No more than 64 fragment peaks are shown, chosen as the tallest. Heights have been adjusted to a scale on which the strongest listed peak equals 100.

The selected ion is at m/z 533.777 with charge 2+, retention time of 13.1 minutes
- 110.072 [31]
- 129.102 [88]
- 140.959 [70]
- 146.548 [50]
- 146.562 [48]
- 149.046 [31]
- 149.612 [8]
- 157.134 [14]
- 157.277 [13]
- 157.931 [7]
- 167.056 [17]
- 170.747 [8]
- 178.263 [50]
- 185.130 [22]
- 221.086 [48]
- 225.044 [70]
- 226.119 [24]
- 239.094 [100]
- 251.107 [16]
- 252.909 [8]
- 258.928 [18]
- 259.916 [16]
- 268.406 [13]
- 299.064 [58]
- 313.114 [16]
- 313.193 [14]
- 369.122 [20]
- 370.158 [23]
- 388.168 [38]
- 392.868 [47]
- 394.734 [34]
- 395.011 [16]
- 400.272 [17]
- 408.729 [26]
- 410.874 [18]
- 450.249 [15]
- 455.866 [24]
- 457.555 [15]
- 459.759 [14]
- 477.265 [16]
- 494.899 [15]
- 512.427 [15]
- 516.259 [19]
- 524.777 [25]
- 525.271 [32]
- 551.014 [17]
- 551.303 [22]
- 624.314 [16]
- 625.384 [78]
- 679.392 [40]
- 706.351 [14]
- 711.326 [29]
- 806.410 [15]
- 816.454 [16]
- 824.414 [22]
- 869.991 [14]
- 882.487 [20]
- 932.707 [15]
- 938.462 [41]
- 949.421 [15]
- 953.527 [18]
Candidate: KNISHVHTM
Confidence in the match: 0.99
Calculated monoisotopic mass: 1065.5389 Da; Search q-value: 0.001; Organism: Homo sapiens; Observed mass: 1065.539 Da; Residues the ladder does not order: S4-V6, T8-M9
Fragment matches:
- 110.072 [31] immonium H
- 129.102 [88] unknown
- 140.959 [70] unknown
- 146.548 [50] unknown
- 146.562 [48] unknown
- 149.046 [31] unknown
- 149.612 [8] unknown
- 157.134 [14] unknown
- 157.277 [13] unknown
- 157.931 [7] unknown
- 167.056 [17] unknown
- 170.747 [8] unknown
- 178.263 [50] unknown
- 185.130 [22] unknown
- 221.086 [48] unknown
- 225.044 [70] unknown
- 226.119 [24] b2-NH3
- 239.094 [100] unknown
- 251.107 [16] y2
- 252.909 [8] unknown
- 258.928 [18] unknown
- 259.916 [16] unknown
- 268.406 [13] unknown
- 299.064 [58] unknown
- 313.114 [16] unknown
- 313.193 [14] unknown
- 369.122 [20] unknown
- 370.158 [23] y3-H2O
- 388.168 [38] y3
- 392.868 [47] unknown
- 394.734 [34] unknown
- 395.011 [16] unknown
- 400.272 [17] unknown
- 408.729 [26] b7²⁺
- 410.874 [18] unknown
- 450.249 [15] b8-H2O²⁺
- 455.866 [24] unknown
- 457.555 [15] unknown
- 459.759 [14] unknown
- 477.265 [16] unknown
- 494.899 [15] unknown
- 512.427 [15] unknown
- 516.259 [19] unknown
- 524.777 [25] p-H2O²⁺
- 525.271 [32] p-NH3²⁺
- 551.014 [17] unknown
- 551.303 [22] unknown
- 624.314 [16] unknown
- 625.384 [78] unknown
- 679.392 [40] b6
- 706.351 [14] unknown
- 711.326 [29] y6
- 806.410 [15] y7-H2O
- 816.454 [16] b7
- 824.414 [22] y7
- 869.991 [14] unknown
- 882.487 [20] unknown
- 932.707 [15] unknown
- 938.462 [41] y8
- 949.421 [15] unknown
- 953.527 [18] unknown
Probably mixed in: IAEQPQPKR, 2+, precursor 533.80. Ions: 185.13 b2; 400.27 y3; 625.38 y5; 882.49 y7; 953.53 y8

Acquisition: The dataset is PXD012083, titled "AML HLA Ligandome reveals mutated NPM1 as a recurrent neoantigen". The biological material was derived from Homo sapiens. Sample conditions: clinical group: acute myeloid leukemia; extract: HLA-bound peptides (immunoprecipitation). No protease was added before measurement. Frag. method: HCD.